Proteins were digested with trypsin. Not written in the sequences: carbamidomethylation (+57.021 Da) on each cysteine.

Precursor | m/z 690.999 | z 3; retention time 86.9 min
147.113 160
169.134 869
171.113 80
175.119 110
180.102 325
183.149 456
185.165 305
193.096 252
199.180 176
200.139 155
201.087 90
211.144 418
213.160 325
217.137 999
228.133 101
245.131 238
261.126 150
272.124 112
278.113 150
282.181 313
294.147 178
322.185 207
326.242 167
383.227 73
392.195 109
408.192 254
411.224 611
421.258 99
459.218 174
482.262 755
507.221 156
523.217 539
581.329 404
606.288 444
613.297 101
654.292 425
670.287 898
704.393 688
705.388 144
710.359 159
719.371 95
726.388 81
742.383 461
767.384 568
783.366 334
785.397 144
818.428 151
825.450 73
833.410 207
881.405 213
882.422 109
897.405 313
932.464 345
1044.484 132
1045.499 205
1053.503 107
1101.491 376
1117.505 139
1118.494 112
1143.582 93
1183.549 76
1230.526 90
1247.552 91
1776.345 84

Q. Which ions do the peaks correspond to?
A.
ion	m/z
a2	217.14
y5	670.29
internal-PLAEA	482.26
internal-PLAE	411.22
y4	523.22
y5-CH4SO	606.29
internal-PLAEAV	581.33
y6	783.37
internal-PLA	282.18
y7	897.41
y3	408.19
b2	245.13
y7-CH4SO	833.41
y2	294.15
y4-CH4SO	459.22
y1	147.11
y9	1117.51
internal-AEA	272.12
y6^2	392.20
y9-CH4SO	1053.50
y6-CH4SO	719.37
b7	726.39
b8	825.45

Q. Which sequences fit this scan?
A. IMPLAEAVEGYNLFDNM[+15.9949]K (confidence 90%); or IM[+15.9949]PLAEAVEGYNLFDNMK (confidence 10%)
The peaks do not settle the modification site.

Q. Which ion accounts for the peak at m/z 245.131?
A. It is b2 at m/z 245.131: the first 2 residues (IM), charge 1+.

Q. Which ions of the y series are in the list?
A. y1, y2, y3, y4, y5, y6, y7 and y9.